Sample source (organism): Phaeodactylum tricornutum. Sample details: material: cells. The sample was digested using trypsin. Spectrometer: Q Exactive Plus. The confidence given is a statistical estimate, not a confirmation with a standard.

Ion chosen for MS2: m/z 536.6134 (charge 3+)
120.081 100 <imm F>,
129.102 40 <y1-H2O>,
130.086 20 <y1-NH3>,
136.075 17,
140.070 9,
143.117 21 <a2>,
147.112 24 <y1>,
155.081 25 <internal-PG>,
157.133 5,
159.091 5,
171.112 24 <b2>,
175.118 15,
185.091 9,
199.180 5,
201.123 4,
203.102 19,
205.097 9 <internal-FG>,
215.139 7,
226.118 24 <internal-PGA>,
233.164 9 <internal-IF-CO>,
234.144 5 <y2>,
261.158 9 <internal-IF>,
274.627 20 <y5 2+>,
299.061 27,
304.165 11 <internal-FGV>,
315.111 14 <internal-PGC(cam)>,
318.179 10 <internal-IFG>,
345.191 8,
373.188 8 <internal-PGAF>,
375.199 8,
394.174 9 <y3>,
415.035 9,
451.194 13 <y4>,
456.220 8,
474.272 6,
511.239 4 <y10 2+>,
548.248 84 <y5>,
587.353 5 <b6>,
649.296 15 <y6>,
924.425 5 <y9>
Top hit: VAIFGVPGAFTPGC(cam)SK
Estimated confidence: high
Monoisotopic mass: 1606.8177 Da
Error: +0.4 ppm
Intensity explained: 76%
Bond coverage: 9 of 15
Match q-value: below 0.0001
Protein: Redoxin domain-containing protein (PTTT1_LOCUS50201, A0A8J9X9T1)
Taxon: Phaeodactylum tricornutum
Measured neutral mass: 1606.818 Da
Order not fixed by the main ion series: V1-A2, I3-V6, G8-F10